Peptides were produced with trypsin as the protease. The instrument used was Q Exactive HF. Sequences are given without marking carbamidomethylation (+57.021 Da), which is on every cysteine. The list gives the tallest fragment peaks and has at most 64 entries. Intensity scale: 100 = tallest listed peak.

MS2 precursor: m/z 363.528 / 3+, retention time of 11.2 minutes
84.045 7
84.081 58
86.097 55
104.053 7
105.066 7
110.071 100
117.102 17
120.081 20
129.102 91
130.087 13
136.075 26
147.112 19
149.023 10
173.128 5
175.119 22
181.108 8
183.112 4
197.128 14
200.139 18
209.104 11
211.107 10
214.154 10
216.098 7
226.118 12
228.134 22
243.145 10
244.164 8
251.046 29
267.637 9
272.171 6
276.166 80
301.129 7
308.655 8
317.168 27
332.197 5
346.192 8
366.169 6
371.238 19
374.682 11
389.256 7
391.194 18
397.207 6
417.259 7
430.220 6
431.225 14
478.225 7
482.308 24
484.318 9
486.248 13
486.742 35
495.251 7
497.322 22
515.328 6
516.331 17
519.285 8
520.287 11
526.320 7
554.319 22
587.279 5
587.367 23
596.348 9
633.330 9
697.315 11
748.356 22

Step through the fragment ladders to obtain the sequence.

Precursor neutral mass is 1087.562 Da (m/z 363.528, charge state 3+).

y series from the C-terminal end, starting value H2O + H+ (19.018):
y1 175.119: +156.101 = R
y2 276.166: +101.047 = T
y3 391.194: +115.028 = D
y4 519.285: +128.091 = K
y5 633.330: +114.045 = N
y6 748.356: +115.026 = D
Delta (MH+ - last y): 340.21 = a gap that this step does not resolve

So far the sequence reads (340.21 Da)DNKDTR, with masses in place of the unread parts.

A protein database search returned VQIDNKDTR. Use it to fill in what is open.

340.21 = VQI (calculated 340.211)
The peptide's calculated mass is 1087.562 Da.

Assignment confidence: 99%
Peaks accounted for: {"y1 +R": 175.119, "y2 +T": 276.166, "y3 +D": 391.194, "y4 +K": 519.285, "y5 +N": 633.330, "y5(2+)": 317.168, "y6 +D": 748.356, "y6(2+)": 374.682, "y7(2+) +I": 431.225, "y8(2+) +Q": 495.251, "b2 +VQ": 228.134, "y5-NH3(2+)": 308.655, "y6-NH3(2+)": 366.169, "y8-H2O(2+)": 486.248, "y8-NH3(2+)": 486.742, "b2-NH3": 211.107, "a2": 200.139, "imm. Q-NH3": 84.045, "imm. K-NH3": 84.081, "imm. L/I": 86.097}